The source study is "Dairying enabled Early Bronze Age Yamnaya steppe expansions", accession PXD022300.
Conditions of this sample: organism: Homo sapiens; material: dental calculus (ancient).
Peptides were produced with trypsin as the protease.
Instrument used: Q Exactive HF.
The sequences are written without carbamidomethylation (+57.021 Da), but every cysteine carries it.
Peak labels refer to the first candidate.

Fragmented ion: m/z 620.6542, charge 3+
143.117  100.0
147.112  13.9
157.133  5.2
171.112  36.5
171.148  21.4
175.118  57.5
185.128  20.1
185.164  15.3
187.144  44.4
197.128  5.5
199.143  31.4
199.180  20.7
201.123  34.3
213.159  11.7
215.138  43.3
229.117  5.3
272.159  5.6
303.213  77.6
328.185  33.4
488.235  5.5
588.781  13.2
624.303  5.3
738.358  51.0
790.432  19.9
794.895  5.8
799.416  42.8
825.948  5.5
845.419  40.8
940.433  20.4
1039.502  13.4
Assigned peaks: 175.118 is y1; 303.213 is y2; 940.433 is y7; 1039.502 is y8; 588.781 is y9(2+); 624.303 is y10(2+); 738.358 is y12(2+); 794.895 is y13(2+); 845.419 is y14(2+); 171.112 is b2; 272.159 is b3; 143.117 is a2; 157.133 is int. IA-CO; 185.128 is int. IA; 187.144 is int. IT-CO; 197.128 is int. IT-H2O; 201.123 is int. IN(deam)-CO; 215.138 is int. IT; 229.117 is int. IN(deam)
Proposed sequence: GITIN(deam)IAHVEYETDKR
Match confidence: highly likely, 95%
Mods: deamidation on N5; Elemental formula: C81H130N22O28; Matched intensity: 73%; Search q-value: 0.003; Neutral mass: 1858.941 Da; Residues whose order the peaks leave open: G1-I2, N5-I6, E10-D14